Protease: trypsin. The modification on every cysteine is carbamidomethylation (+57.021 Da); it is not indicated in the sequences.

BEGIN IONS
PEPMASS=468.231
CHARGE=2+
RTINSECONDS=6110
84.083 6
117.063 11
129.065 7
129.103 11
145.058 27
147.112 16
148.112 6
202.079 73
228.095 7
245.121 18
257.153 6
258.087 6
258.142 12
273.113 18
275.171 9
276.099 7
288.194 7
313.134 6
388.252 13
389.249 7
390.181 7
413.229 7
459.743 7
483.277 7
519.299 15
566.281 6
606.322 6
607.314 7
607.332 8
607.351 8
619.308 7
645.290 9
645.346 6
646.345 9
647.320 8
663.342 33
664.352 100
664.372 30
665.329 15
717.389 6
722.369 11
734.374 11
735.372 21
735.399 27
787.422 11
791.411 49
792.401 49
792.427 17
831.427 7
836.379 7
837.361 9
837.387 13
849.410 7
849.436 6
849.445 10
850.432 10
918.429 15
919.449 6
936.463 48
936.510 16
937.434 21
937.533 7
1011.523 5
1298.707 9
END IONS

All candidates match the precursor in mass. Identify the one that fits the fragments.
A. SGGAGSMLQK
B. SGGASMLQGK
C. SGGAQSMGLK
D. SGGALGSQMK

(A)
How many b and y ions match? 10 for A, 6 for B, 6 for C and 6 for D.

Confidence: 0.90
Competing matches: SGGAGAM(+15.99)LQK (confidence 0.05)
Annotation under the best match:
202.079,b3
791.411,y8
663.342,y6
145.058,b2
273.113,b4
245.121,a4
147.112,y1
519.299,y4
388.252,y3
258.142,y2-NH3
117.063,a2
734.374,y7
275.171,y2
276.099,GSM internal
258.087,GSM-H2O internal
606.322,y5
645.346,y6-H2O